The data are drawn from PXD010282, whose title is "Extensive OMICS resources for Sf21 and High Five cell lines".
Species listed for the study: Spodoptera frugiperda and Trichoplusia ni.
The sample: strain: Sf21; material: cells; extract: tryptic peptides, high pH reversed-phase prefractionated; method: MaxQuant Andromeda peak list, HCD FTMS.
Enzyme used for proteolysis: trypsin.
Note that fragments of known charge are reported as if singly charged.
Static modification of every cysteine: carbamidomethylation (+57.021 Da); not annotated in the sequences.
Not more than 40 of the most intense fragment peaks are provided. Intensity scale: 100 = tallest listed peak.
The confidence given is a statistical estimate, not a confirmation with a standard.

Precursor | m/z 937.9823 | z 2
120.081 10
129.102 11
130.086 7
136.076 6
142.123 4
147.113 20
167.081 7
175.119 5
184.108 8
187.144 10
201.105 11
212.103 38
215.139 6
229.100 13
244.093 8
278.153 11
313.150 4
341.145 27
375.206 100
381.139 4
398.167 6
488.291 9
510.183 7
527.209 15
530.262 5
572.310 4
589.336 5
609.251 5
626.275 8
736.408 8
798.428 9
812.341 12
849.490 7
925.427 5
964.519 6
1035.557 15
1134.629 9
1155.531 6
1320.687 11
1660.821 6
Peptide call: LTPNEGEVADIFTIPMK, very high
Elemental formula: C84H135N19O27S | Matched intensity: 84% | Bonds covered: 12 of 16 | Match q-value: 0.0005 | Stretches of unproven order: L1-T2, P3-E5, G6-E7
Identified fragments: F immonium = 120.081, y1-18 = 129.102, y1-17 = 130.086, y1 = 147.113, PN-28 internal = 184.108, a2 = 187.144, PM-28 internal = 201.105, PN internal = 212.103, b2 = 215.139, PM internal = 229.100, NE internal = 244.093, y2 = 278.153, TPN internal = 313.150, PNE internal = 341.145, y3 = 375.206, PNEG internal = 398.167, y4 = 488.291, PNEGE internal = 527.209, y5-17 = 572.310, y5 = 589.336, PNEGEV internal = 626.275, y6 = 736.408, y7 = 849.490, y8 = 964.519, y9 = 1035.557, y10 = 1134.629, y12 = 1320.687, y15 = 1660.821